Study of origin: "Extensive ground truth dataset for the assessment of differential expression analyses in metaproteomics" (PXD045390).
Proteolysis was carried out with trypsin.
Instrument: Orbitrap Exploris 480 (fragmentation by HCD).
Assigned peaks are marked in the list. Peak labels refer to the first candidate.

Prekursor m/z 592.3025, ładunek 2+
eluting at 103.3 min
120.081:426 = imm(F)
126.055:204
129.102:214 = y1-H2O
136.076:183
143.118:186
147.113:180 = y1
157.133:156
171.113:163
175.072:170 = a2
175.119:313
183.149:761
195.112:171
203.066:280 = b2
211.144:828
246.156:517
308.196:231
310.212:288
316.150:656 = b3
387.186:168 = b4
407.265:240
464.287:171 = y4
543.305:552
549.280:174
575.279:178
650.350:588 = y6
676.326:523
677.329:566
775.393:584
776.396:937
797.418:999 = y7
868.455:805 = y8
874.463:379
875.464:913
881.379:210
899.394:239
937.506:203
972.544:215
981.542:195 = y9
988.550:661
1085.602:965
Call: SDLAFGEFGLK (confidence 99%)
Modified residues: none | Monoisotopic mass: 1182.5921 Da | Precursor mass error: -1.4 ppm | Share of listed intensity explained: 30% | Bond coverage: 6 of 10 | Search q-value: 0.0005